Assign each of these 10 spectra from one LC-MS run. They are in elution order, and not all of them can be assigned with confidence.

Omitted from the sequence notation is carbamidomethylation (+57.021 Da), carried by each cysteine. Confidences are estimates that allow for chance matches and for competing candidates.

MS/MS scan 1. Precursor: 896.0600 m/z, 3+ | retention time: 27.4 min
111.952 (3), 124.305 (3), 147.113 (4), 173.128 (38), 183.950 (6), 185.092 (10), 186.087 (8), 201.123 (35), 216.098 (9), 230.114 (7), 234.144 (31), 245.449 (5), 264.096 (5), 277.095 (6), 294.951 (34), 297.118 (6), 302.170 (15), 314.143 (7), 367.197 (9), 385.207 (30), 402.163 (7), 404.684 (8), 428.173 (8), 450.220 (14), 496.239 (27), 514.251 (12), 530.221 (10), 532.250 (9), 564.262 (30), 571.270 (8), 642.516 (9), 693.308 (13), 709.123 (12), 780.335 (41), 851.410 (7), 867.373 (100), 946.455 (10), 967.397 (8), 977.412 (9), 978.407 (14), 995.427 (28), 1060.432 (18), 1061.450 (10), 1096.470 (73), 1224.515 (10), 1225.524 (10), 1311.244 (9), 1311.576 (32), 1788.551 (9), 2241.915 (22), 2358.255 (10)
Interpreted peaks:
m/z 867.373: y8
m/z 1096.470: y10
m/z 780.335: y7
m/z 173.128: a2
m/z 201.123: b2
m/z 1311.576: y12
m/z 234.144: y2
m/z 564.262: y5
m/z 385.207: b4-H2O
m/z 995.427: y9
m/z 302.170: b3
m/z 978.407: y9-NH3
m/z 450.220: y4
m/z 693.308: y6
m/z 514.251: b5-H2O
m/z 1225.524: y11 13C
m/z 946.455: b10
m/z 1224.515: y11
m/z 216.098: internal-QS
m/z 977.412: y9-H2O
m/z 571.270: b6-H2O
m/z 186.087: internal-GQ
m/z 402.163: internal-QTDG
m/z 314.143: internal-GQQ
m/z 230.114: internal-QT
m/z 147.113: y1
Possible peptides:
1) SLTTEGGAQTDGQQSQTQSSENSESK selected as M+1, probability 0.75
2) SLTTEGGAQTDGQ[Deamidated]QSQTQSSENSESK, probability 0.05

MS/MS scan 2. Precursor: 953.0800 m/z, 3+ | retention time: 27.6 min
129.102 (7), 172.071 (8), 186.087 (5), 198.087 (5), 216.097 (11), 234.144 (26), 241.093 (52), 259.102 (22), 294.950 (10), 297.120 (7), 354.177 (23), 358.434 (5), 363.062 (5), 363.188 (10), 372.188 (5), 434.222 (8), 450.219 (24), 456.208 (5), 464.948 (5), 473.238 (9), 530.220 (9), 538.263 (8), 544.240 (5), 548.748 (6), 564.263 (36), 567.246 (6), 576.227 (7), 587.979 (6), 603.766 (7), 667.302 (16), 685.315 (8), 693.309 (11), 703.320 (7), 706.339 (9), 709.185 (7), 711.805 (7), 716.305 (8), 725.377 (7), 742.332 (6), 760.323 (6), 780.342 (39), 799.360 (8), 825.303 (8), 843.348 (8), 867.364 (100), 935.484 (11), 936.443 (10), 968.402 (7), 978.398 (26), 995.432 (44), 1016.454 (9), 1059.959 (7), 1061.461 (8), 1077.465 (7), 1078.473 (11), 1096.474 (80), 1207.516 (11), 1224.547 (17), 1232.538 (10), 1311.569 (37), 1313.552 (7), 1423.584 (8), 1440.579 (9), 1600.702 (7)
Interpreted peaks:
m/z 867.364: y8
m/z 1096.474: y10
m/z 241.093: b3-H2O
m/z 995.432: y9
m/z 780.342: y7
m/z 1311.569: y12
m/z 564.263: y5
m/z 978.398: y9-NH3
m/z 234.144: y2
m/z 450.219: y4
m/z 354.177: b4-H2O
m/z 259.102: b3
m/z 1224.547: y11
m/z 1207.516: y11-NH3
m/z 1078.473: y10-H2O
m/z 693.309: y6
m/z 216.097: internal-QS
m/z 363.188: y3
m/z 1232.538: b13
m/z 1016.454: b11
m/z 473.238: b5
m/z 172.071: b2
m/z 685.315: b7-H2O
m/z 799.360: b9-H2O
m/z 703.320: b7
m/z 129.102: y1-H2O
m/z 711.805: y13-NH3++
m/z 1077.465: y21++
m/z 603.766: y11-H2O++
m/z 742.332: b8-H2O
m/z 548.748: y10++
m/z 456.208: b5-NH3
m/z 186.087: internal-GQ
m/z 372.188: b4
m/z 198.087: internal-QS-H2O
Possible peptides:
1) NGSLTTEGGAQTDGQQSQTQSSENSESK selected as M+1, probability 0.75
2) NGSLTTEGGAQTDGQQ[Deamidated]SQTQSSENSESK, probability 0.05
3) NGSLTTEGGAQTDGQ[Deamidated]QSQTQSSENSESK, probability 0.05

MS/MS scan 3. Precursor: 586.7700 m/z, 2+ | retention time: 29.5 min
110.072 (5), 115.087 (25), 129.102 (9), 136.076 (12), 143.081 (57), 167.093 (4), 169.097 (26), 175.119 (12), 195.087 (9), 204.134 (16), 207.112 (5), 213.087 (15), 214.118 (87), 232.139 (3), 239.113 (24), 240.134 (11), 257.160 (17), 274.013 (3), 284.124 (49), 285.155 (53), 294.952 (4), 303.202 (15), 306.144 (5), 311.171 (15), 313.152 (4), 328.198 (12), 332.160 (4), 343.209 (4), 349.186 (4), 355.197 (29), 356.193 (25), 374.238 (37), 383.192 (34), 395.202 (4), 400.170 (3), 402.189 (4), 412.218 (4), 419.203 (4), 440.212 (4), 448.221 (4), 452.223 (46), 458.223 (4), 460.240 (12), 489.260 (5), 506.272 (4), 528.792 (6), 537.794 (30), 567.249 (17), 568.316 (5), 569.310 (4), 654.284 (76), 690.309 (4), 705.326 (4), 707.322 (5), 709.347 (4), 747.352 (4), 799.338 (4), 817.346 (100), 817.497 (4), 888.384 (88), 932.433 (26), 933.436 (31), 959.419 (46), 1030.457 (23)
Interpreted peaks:
m/z 817.346: y7
m/z 888.384: y8
m/z 214.118: b3
m/z 654.284: y6
m/z 143.081: b2
m/z 285.155: b4
m/z 452.223: y4
m/z 959.419: y9
m/z 356.193: b5
m/z 115.087: a2
m/z 1030.457: y10
m/z 567.249: y5
m/z 257.160: a4
m/z 175.119: y1
m/z 328.198: a5
m/z 136.076: immonium Y
m/z 306.144: internal-AAY
m/z 799.338: y7-H2O
m/z 395.202: y3
m/z 232.139: y2
m/z 400.170: y7-H2O++
Possible peptides:
1) AAAAAYSDGYGR, probability 0.99

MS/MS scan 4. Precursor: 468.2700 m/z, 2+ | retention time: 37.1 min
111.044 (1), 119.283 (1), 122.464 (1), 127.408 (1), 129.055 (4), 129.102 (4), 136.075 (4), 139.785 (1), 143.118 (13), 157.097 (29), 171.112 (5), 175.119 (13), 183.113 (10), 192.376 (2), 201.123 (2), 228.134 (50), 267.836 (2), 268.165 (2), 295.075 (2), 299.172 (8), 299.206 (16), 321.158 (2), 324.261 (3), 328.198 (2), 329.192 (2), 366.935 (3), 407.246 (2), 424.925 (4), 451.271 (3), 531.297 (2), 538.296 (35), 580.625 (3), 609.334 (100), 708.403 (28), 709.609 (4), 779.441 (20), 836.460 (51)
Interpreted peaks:
m/z 609.334: y5
m/z 836.460: y8
m/z 228.134: b3
m/z 538.296: y4
m/z 157.097: b2
m/z 708.403: y6
m/z 779.441: y7
m/z 143.118: internal-AV-CO
m/z 175.119: y1
m/z 183.113: internal-SL-H2O
m/z 299.172: internal-GAVA
m/z 171.112: internal-AV
m/z 136.075: immonium Y
m/z 129.102: a2
m/z 451.271: y3
m/z 321.158: y2-NH3
m/z 201.123: internal-SL
Possible peptides:
1) VGAVASLYR, probability 0.99

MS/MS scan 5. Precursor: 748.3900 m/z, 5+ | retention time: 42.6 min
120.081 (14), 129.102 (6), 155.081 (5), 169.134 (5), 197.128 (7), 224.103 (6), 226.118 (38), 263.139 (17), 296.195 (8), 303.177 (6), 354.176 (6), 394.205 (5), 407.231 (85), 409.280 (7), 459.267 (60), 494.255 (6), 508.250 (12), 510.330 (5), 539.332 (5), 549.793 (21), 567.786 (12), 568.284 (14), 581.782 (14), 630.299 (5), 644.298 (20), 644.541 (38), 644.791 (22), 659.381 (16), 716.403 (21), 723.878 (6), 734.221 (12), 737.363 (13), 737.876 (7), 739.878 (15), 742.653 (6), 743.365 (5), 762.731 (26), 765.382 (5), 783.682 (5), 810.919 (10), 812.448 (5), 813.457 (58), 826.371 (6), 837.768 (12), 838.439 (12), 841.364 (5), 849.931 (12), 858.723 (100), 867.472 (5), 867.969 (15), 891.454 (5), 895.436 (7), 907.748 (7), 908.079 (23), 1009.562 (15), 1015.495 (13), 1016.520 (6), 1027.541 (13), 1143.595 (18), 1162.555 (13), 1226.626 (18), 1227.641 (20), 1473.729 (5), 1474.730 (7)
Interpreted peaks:
m/z 407.231: y9++
m/z 459.267: y5
m/z 813.457: y9
m/z 226.118: internal-QP
m/z 762.731: y25+++
m/z 716.403: y8
m/z 1143.595: y25++
m/z 1226.626: b13
m/z 659.381: y7
m/z 867.969: y19++ 13C
m/z 1009.562: y11
m/z 739.878: y16++
m/z 1027.541: b11
m/z 837.768: y27+++
m/z 810.919: y18++
m/z 296.195: b3
m/z 409.280: b4
m/z 197.128: b2
m/z 303.177: y3
m/z 354.176: internal-QPQ
m/z 867.472: y19++
m/z 812.448: b9
m/z 169.134: a2
m/z 155.081: internal-PG
m/z 510.330: b5
m/z 394.205: internal-PQPA
Possible peptides:
1) PVVLTSGTGSQAQPQPAANQALAAGTHSSPVPGSIGVAGR selected as M+1, probability 0.55
2) PVVLTSGTGSQAQPQ[Deamidated]PAANQALAAGTHSSPVPGSIGVAGR, probability 0.25

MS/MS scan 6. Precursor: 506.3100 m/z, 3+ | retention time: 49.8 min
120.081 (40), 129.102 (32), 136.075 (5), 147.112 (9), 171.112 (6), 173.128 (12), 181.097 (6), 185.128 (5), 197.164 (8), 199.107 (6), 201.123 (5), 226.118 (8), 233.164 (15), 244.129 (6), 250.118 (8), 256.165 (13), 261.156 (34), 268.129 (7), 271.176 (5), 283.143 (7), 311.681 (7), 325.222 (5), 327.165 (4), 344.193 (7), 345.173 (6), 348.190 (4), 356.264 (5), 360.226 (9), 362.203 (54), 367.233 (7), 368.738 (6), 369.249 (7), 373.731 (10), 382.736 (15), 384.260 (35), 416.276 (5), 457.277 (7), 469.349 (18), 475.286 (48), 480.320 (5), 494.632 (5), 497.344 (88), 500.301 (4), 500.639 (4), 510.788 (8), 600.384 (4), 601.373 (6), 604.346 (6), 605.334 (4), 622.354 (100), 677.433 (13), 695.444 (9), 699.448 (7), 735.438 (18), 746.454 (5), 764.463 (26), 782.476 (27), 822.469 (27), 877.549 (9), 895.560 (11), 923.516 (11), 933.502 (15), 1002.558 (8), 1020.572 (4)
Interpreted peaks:
m/z 622.354: y5
m/z 497.344: b5
m/z 362.203: y3
m/z 475.286: y4
m/z 120.081: immonium F
m/z 384.260: b4
m/z 261.156: y2
m/z 129.102: y1-H2O
m/z 822.469: y7
m/z 782.476: b8
m/z 764.463: b8-H2O
m/z 735.438: y6
m/z 469.349: a5
m/z 382.736: b8-H2O++
m/z 256.165: internal-AAI
m/z 677.433: b7-H2O
m/z 173.128: internal-SI-CO
m/z 923.516: y8
m/z 895.560: b9
m/z 147.112: y1
m/z 877.549: b9-H2O
m/z 695.444: b7
m/z 1002.558: y9-H2O
m/z 510.788: y9++
m/z 311.681: y5++
m/z 367.233: b4-NH3
m/z 344.193: y3-H2O
m/z 369.249: internal-AAIL
m/z 457.277: y4-H2O
m/z 244.129: y2-NH3
m/z 171.112: internal-PT-CO
m/z 199.107: internal-PT
m/z 345.173: y3-NH3
m/z 181.097: internal-PT-H2O
m/z 604.346: y5-H2O
m/z 356.264: a4
m/z 201.123: internal-SI
m/z 480.320: b5-NH3
m/z 271.176: b3
m/z 185.128: internal-AI
m/z 348.190: internal-SIF
m/z 605.334: y5-NH3
m/z 1020.572: y9
m/z 500.639: precursor-H2O+++ 13C
m/z 500.301: precursor-H2O+++
Possible peptides:
1) KAAILPTSIFLTNK, probability 0.99

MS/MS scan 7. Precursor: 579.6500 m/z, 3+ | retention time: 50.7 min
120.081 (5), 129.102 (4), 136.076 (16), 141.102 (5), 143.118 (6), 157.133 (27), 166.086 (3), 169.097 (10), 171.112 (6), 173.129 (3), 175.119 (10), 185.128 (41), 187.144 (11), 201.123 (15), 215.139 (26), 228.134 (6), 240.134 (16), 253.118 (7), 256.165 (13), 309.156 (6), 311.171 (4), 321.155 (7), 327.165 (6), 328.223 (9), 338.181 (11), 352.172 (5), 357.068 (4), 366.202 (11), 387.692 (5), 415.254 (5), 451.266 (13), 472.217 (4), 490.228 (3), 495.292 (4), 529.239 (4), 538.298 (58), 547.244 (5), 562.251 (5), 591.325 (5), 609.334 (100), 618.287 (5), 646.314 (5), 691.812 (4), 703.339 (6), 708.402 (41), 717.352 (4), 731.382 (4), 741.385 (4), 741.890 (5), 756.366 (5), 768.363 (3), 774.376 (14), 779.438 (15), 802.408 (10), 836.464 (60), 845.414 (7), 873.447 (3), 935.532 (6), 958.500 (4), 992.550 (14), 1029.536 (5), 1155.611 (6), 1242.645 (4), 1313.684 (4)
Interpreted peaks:
m/z 609.334: y5
m/z 836.464: y8
m/z 538.298: y4
m/z 185.128: b2
m/z 708.402: y6
m/z 157.133: a2
m/z 136.076: immonium Y
m/z 240.134: internal-APA
m/z 201.123: internal-SL
m/z 779.438: y7
m/z 992.550: y10
m/z 256.165: b3
m/z 451.266: y3
m/z 338.181: y2
m/z 175.119: y1
m/z 169.097: internal-AP
m/z 802.408: b9
m/z 321.155: y2-NH3
m/z 143.118: internal-AV-CO
m/z 1155.611: y11
m/z 171.112: internal-AV
m/z 327.165: internal-PAAS
m/z 935.532: y9
m/z 228.134: internal-VGA
m/z 141.102: internal-AP-CO
m/z 741.890: y15++ 13C
m/z 1029.536: b12
m/z 591.325: y5-H2O
m/z 1242.645: y12
m/z 741.385: y15++
m/z 1313.684: y13
m/z 958.500: b11
m/z 495.292: b6
m/z 311.171: internal-APAA
m/z 490.228: internal-PAASY
m/z 173.129: internal-SL-CO
Possible peptides:
1) ALAPAASYGVGAVASLYR, probability 0.99

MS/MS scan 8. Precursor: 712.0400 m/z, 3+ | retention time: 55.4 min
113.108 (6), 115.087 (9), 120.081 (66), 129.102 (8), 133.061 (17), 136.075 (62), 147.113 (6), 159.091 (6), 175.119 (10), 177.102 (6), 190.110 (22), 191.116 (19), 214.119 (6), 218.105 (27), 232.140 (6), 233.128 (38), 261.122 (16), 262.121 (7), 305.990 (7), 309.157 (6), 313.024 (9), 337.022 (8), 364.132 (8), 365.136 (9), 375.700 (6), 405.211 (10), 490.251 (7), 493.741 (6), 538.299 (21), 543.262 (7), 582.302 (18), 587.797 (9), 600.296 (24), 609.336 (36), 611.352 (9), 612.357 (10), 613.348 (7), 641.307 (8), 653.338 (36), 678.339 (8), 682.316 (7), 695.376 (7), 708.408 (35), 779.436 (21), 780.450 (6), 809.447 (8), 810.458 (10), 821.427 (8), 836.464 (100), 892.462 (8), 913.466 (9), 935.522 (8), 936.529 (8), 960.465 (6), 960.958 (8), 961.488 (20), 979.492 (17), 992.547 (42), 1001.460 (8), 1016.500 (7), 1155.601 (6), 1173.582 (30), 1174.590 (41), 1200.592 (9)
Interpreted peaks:
m/z 836.464: y8
m/z 136.075: immonium Y
m/z 992.547: y10
m/z 233.128: a2
m/z 653.338: b6
m/z 609.336: y5
m/z 708.408: y6
m/z 600.296: b12++
m/z 538.299: y4
m/z 779.436: y7
m/z 961.488: b10-H2O
m/z 582.302: b5
m/z 979.492: b10
m/z 261.122: b2
m/z 175.119: y1
m/z 892.462: b9
m/z 678.339: b14++
m/z 936.529: y9 13C
m/z 935.522: y9
m/z 821.427: b8
m/z 490.251: b10++
m/z 214.119: internal-GVG
m/z 1155.601: y11
m/z 375.700: b7++
Possible peptides:
1) PYHALAPAASYGVGAVASLYR, probability 0.99

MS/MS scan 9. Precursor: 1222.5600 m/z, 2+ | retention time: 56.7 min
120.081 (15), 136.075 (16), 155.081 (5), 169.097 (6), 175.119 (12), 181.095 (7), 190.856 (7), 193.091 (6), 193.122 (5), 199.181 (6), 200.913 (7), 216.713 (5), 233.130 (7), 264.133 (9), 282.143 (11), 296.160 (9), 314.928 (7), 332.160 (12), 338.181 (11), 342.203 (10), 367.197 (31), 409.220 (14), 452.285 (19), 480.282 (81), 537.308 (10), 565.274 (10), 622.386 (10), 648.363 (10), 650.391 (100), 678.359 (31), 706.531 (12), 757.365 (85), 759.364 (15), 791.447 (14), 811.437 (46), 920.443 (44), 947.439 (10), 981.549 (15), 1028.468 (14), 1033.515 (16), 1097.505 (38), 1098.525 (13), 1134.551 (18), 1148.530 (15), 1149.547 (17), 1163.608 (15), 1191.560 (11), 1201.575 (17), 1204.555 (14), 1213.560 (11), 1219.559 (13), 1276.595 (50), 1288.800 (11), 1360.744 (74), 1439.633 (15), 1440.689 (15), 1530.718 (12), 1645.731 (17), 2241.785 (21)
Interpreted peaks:
m/z 757.365: y7
m/z 1276.595: y12
m/z 920.443: y8
m/z 1201.575: y11-H2O
m/z 136.075: immonium Y
m/z 1033.515: y9
m/z 1148.530: y10
m/z 120.081: immonium F
m/z 1439.633: y13
m/z 409.220: y3
m/z 1219.559: y11
m/z 175.119: y1
m/z 1213.560: precursor-H2O++
m/z 338.181: y2
m/z 296.160: b3
m/z 169.097: a2
Possible peptides:
1) [Acetyl]-PGVVYQDGFYGADLYGGYAAYR, probability 0.99

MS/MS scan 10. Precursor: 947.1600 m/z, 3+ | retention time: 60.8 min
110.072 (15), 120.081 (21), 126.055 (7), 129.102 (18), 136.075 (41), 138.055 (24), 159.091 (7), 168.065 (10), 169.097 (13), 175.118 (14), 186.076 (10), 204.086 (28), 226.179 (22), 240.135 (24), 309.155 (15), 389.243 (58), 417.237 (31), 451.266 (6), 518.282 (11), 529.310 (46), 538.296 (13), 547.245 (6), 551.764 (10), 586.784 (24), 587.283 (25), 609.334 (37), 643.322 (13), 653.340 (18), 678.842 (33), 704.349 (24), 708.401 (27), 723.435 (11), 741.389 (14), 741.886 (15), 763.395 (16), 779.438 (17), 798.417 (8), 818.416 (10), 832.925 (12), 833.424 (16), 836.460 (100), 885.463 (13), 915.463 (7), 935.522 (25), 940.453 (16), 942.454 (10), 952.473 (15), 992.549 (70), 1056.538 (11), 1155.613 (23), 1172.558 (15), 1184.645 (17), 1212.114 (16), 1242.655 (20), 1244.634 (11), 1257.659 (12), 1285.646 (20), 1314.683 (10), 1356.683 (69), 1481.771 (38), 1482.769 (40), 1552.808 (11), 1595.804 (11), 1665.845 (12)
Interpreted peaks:
m/z 836.460: y8
m/z 992.549: y10
m/z 136.075: immonium Y
m/z 1482.769: y15 13C
m/z 1481.771: y15
m/z 609.334: y5
m/z 708.401: y6
m/z 935.522: y9
m/z 240.135: internal-APA
m/z 1155.613: y11
m/z 120.081: b2-NH3++
m/z 1242.655: y12
m/z 653.340: internal-PYHALA
m/z 779.438: y7
m/z 110.072: immonium H
m/z 741.886: y15++ 13C
m/z 175.118: y1
m/z 741.389: y15++
m/z 538.296: y4
m/z 1552.808: y16
m/z 451.266: y3
Possible peptides:
1) RVYTADPYHALAPAASYGVGAVASLYR, probability 0.98

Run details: Sampled organism(s): Homo sapiens. Fragmentation: HCD.